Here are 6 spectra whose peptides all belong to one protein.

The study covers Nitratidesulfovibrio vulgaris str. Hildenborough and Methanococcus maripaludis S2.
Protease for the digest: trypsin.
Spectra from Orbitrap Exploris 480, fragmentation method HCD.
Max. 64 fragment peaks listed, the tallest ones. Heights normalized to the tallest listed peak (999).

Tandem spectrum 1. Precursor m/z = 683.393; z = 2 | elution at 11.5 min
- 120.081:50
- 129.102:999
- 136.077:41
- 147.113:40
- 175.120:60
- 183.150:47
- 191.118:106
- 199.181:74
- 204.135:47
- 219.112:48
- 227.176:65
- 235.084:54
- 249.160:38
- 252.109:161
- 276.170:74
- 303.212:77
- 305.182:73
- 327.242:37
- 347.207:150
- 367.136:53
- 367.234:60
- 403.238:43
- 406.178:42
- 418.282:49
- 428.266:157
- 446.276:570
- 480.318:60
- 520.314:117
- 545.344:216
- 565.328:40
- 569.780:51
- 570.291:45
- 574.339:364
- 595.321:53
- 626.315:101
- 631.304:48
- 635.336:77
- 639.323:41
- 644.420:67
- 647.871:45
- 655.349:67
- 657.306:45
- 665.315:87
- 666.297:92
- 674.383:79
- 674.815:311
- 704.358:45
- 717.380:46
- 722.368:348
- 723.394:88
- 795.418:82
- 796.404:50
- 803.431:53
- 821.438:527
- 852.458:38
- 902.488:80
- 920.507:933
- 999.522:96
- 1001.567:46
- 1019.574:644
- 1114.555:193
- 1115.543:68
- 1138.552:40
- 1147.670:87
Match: AFKVVVSDSKTGK, 0.99
Ions assigned:
* 120.081 = imm(F)
* 129.102 = y1-H2O
* 147.113 = y1
* 191.118 = a2
* 204.135 = y2
* 219.112 = b2
* 276.170 = internal-FK
* 305.182 = y3
* 327.242 = internal-KVV
* 347.207 = b3
* 418.282 = a4
* 428.266 = b4-H2O
* 446.276 = b4
* 520.314 = y5
* 545.344 = b5
* 565.328 = y11-H2O++
* 574.339 = y11++
* 635.336 = y6
* 644.420 = b6
* 647.871 = y12++
* 674.383 = prec-H2O++
* 704.358 = y7-H2O
* 722.368 = y7
* 803.431 = y8-H2O
* 821.438 = y8
* 902.488 = y9-H2O
* 920.507 = y9
* 1001.567 = y10-H2O
* 1019.574 = y10
* 1147.670 = y11

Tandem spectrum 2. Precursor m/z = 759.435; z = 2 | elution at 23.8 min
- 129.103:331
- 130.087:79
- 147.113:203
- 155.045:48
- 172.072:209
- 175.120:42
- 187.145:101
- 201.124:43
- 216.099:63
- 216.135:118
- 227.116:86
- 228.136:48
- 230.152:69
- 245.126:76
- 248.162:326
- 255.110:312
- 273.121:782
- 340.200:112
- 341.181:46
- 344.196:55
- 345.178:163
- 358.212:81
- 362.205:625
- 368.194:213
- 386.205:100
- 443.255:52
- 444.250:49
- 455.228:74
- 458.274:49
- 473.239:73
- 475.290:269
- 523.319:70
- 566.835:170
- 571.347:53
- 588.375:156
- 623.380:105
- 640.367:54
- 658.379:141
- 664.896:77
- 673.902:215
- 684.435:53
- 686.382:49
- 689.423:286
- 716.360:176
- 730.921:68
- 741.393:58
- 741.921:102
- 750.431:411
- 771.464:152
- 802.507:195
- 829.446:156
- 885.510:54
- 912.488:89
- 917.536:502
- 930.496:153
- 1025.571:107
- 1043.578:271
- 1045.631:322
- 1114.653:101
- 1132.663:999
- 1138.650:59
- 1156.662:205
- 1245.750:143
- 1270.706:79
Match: GNTISKDITLINTK, 0.99
Ions assigned:
* 129.103 = y1-H2O
* 130.087 = y1-NH3
* 147.113 = y1
* 155.045 = b2-NH3
* 172.072 = b2
* 201.124 = internal-IS
* 216.099 = internal-NT
* 216.135 = internal-SK
* 228.136 = internal-IN
* 230.152 = y2-H2O
* 245.126 = a3
* 248.162 = y2
* 255.110 = b3-H2O
* 273.121 = b3
* 344.196 = y3-H2O
* 345.178 = y3-NH3
* 358.212 = a4
* 362.205 = y3
* 368.194 = b4-H2O
* 386.205 = b4
* 443.255 = internal-DITL
* 444.250 = internal-ISKD
* 455.228 = b5-H2O
* 473.239 = b5
* 475.290 = y4
* 523.319 = y9++
* 566.835 = y10++
* 571.347 = y5-NH3
* 588.375 = y5
* 623.380 = y11++
* 664.896 = y12-H2O++
* 673.902 = y12++
* 686.382 = b13++
* 689.423 = y6
* 716.360 = b7
* 730.921 = y13++
* 750.431 = prec-H2O++
* 802.507 = y7
* 829.446 = b8
* 912.488 = b9-H2O
* 917.536 = y8
* 930.496 = b9
* 1025.571 = b10-H2O
* 1043.578 = b10
* 1045.631 = y9
* 1114.653 = y10-H2O
* 1132.663 = y10
* 1138.650 = b11-H2O
* 1156.662 = b11
* 1245.750 = y11
* 1270.706 = b12

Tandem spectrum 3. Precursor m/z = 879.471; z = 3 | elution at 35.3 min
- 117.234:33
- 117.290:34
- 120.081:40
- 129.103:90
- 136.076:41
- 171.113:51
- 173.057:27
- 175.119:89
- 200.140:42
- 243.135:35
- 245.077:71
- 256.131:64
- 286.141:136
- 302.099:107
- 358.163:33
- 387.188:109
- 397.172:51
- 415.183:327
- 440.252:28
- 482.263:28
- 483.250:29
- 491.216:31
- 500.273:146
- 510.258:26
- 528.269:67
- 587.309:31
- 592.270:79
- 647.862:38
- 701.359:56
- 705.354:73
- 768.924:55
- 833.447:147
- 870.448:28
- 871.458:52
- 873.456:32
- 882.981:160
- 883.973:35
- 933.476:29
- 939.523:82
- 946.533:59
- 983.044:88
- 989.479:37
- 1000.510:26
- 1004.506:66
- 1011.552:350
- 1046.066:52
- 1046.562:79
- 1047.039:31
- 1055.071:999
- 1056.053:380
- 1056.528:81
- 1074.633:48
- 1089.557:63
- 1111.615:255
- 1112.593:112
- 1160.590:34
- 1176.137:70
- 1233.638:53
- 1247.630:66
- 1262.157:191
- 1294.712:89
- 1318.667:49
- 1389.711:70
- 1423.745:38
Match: IGDEISGSIVELEGYKLKITGGSDR, 0.99
Ions assigned:
* 136.076 = imm(Y)
* 171.113 = b2
* 173.057 = internal-GD
* 175.119 = y1
* 243.135 = internal-EI
* 245.077 = internal-DE
* 286.141 = b3
* 302.099 = internal-GDE
* 358.163 = internal-DEI
* 387.188 = a4
* 397.172 = b4-H2O
* 415.183 = b4
* 491.216 = y5
* 500.273 = a5
* 510.258 = b5-H2O
* 528.269 = b5
* 592.270 = y6
* 647.862 = y12++
* 705.354 = y7
* 768.924 = y14++
* 833.447 = y8
* 873.456 = prec-H2O+++
* 882.981 = y16++
* 939.523 = y17++
* 946.533 = y9
* 983.044 = y18++
* 1011.552 = y19++
* 1046.066 = y20-H2O++
* 1046.562 = y20-NH3++
* 1055.071 = y20++
* 1074.633 = y10
* 1111.615 = y21++
* 1176.137 = y22++
* 1233.638 = y23++
* 1262.157 = y24++
* 1294.712 = y12
* 1423.745 = y13

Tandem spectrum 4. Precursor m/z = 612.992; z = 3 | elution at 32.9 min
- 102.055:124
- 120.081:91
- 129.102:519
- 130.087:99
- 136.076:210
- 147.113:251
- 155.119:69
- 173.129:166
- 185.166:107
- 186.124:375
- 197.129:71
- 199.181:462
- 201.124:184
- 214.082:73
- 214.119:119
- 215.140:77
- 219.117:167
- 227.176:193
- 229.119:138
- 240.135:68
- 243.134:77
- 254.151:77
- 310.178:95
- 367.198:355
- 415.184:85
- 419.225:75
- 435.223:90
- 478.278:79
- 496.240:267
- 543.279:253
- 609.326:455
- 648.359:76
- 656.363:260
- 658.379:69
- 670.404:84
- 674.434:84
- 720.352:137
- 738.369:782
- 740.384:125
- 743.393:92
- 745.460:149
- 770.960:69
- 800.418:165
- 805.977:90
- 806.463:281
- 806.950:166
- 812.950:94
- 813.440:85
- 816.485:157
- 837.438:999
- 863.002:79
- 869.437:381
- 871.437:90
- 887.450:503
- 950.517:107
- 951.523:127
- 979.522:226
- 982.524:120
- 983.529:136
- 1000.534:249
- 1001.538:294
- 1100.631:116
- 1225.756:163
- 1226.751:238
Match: KIGDEISGSIVELEGYK, 0.99
Ions assigned:
* 102.055 = imm(E)
* 129.102 = y1-H2O
* 130.087 = y1-NH3
* 136.076 = imm(Y)
* 147.113 = y1
* 173.129 = internal-IS-CO
* 201.124 = internal-IS
* 215.140 = internal-EI-CO
* 229.119 = internal-VE
* 243.134 = internal-EI
* 310.178 = y2
* 367.198 = y3
* 415.184 = internal-IGDE
* 419.225 = y7++
* 435.223 = b9-H2O++
* 496.240 = y4
* 543.279 = b5
* 609.326 = y5
* 656.363 = b6
* 720.352 = y6-H2O
* 738.369 = y6
* 743.393 = b7
* 800.418 = b8
* 837.438 = y7
* 869.437 = b9-H2O
* 887.450 = b9
* 950.517 = y8
* 951.523 = y8 isotope
* 982.524 = b10-H2O
* 983.529 = b10-H2O isotope
* 1000.534 = b10
* 1001.538 = b10 isotope

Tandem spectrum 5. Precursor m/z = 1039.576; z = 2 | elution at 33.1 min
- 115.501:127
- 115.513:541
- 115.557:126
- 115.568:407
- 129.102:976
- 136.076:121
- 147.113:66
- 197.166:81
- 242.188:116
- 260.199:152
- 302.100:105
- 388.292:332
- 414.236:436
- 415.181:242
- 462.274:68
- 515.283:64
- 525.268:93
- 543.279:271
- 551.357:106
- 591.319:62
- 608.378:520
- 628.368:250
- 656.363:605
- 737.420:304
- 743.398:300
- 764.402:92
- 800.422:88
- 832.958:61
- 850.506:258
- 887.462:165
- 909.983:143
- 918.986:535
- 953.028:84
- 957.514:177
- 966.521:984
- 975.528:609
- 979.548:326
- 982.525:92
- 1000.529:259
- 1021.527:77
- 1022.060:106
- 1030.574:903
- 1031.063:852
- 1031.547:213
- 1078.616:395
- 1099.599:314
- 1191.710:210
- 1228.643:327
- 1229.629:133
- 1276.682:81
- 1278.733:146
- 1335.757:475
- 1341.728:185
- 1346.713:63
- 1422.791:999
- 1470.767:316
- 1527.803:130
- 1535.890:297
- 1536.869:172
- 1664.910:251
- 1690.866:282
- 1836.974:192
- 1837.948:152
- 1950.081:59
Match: KIGDEISGSIVELEGYKLK, 0.99
Ions assigned:
* 129.102 = y1-H2O
* 136.076 = imm(Y)
* 147.113 = y1
* 242.188 = b2
* 260.199 = y2
* 302.100 = internal-GDE
* 388.292 = y3
* 414.236 = b4
* 415.181 = internal-IGDE
* 462.274 = internal-GYKL
* 515.283 = a5
* 525.268 = b5-H2O
* 543.279 = b5
* 551.357 = y4
* 608.378 = y5
* 628.368 = a6
* 656.363 = b6
* 737.420 = y6
* 743.398 = b7
* 764.402 = b15++
* 800.422 = b8
* 832.958 = y15++
* 850.506 = y7
* 887.462 = b9
* 909.983 = b17++
* 918.986 = y17++
* 957.514 = b18-H2O++
* 966.521 = b18++
* 975.528 = y18++
* 979.548 = y8
* 982.525 = b10-H2O
* 1000.529 = b10
* 1030.574 = prec-H2O++
* 1031.063 = prec-NH3++
* 1078.616 = y9
* 1099.599 = b11
* 1191.710 = y10
* 1228.643 = b12
* 1278.733 = y11
* 1335.757 = y12
* 1341.728 = b13
* 1422.791 = y13
* 1470.767 = b14
* 1527.803 = b15
* 1535.890 = y14
* 1664.910 = y15
* 1690.866 = b16
* 1836.974 = y17

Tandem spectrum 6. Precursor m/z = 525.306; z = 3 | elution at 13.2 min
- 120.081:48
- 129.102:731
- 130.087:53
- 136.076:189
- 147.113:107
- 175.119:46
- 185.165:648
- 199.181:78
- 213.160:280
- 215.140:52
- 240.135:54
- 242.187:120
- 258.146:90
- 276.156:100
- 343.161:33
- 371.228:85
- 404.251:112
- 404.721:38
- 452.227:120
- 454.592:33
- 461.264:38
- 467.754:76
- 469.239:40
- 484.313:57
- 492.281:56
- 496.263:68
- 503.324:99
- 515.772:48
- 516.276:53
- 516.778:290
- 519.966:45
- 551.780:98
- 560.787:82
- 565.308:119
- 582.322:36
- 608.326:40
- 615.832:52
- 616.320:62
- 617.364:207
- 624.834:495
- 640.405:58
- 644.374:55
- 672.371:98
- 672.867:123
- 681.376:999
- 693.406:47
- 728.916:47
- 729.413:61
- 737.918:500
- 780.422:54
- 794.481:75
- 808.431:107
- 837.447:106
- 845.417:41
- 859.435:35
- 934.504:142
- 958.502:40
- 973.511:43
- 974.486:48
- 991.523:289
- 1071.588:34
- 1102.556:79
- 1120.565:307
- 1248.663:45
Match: VLLKEGPGYNVKEK, 0.99
Ions assigned:
* 129.102 = y1-H2O
* 130.087 = y1-NH3
* 136.076 = imm(Y)
* 147.113 = y1
* 185.165 = a2
* 213.160 = b2
* 242.187 = internal-LK
* 258.146 = y2-H2O
* 276.156 = y2
* 371.228 = internal-LKE
* 404.251 = y3
* 467.754 = y8++
* 484.313 = internal-LLKE
* 492.281 = y13+++
* 496.263 = y9++
* 503.324 = y4
* 551.780 = y10-H2O++
* 560.787 = y10++
* 615.832 = y11-H2O++
* 616.320 = y11-NH3++
* 617.364 = y5
* 624.834 = y11++
* 640.405 = b6
* 672.371 = y12-H2O++
* 672.867 = y12-NH3++
* 681.376 = y12++
* 728.916 = y13-H2O++
* 729.413 = y13-H2O++ isotope
* 737.918 = y13++
* 780.422 = y6
* 794.481 = b8
* 837.447 = y7
* 934.504 = y8
* 973.511 = y9-H2O
* 991.523 = y9
* 1071.588 = b10
* 1102.556 = y10-H2O
* 1120.565 = y10
* 1248.663 = y11

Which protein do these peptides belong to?
Small ribosomal subunit protein eS6 (rps6e, Q6LXY7, Methanococcus maripaludis).

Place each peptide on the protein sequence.
AFKVVVSDSKTGK (2-14), KIGDEISGSIVELEGYK (29-45), KIGDEISGSIVELEGYKLK (29-47), IGDEISGSIVELEGYKLKITGGSDR (30-54), VLLKEGPGYNVKEK (71-84), GNTISKDITLINTK (94-107).

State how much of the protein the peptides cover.
Sequence coverage is 54% (67 of 124 residues).